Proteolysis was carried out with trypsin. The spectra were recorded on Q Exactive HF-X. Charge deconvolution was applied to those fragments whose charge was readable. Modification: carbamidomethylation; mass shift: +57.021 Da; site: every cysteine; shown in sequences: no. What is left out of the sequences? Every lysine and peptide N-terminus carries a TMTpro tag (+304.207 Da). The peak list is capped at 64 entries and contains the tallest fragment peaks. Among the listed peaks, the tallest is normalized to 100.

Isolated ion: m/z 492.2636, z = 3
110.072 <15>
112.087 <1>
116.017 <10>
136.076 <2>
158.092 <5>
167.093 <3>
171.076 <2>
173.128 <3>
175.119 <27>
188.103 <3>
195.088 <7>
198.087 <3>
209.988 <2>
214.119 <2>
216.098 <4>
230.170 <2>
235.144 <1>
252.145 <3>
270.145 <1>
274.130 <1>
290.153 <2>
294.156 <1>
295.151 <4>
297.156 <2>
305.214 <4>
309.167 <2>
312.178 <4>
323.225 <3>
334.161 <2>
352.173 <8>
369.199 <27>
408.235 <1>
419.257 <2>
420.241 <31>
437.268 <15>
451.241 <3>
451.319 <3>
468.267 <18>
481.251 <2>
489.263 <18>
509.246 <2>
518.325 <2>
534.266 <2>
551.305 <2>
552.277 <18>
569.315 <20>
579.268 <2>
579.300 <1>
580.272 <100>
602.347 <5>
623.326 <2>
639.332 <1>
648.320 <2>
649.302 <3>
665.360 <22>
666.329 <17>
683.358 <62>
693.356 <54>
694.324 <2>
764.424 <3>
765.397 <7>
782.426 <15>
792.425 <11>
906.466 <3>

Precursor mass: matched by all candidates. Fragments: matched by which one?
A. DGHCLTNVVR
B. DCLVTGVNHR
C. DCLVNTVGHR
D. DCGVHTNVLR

C, namely DCLVNTVGHR. How many b and y ions match? 2 for A, 8 for B, 12 for C and 4 for D.

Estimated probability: 0.99
Peak labels: 110.072 = H immonium | 112.087 = R-NH3 immonium | 158.092 = y1-NH3+ | 167.093 = internal GH-CO | 175.119 = y1+ | 188.103 = internal NT-CO | 195.088 = internal GH | 198.087 = internal NT-H2O | 214.119 = internal VN | 216.098 = internal NT | 294.156 = internal VGH | 295.151 = y2-NH3+ | 305.214 = intact tag | 312.178 = y2+ | 352.173 = y3-NH3+ | 369.199 = y3+ | 420.241 = b1+ | 451.241 = y4-NH3+ | 468.267 = y4+ | 551.305 = y5-H2O+ | 552.277 = a2+ | 569.315 = y5+ | 580.272 = b2+ | 665.360 = a3+ | 666.329 = y6-NH3+ | 683.358 = y6+ | 693.356 = b3+ | 764.424 = a4+ | 765.397 = y7-NH3+ | 782.426 = y7+ | 792.425 = b4+ | 906.466 = b5+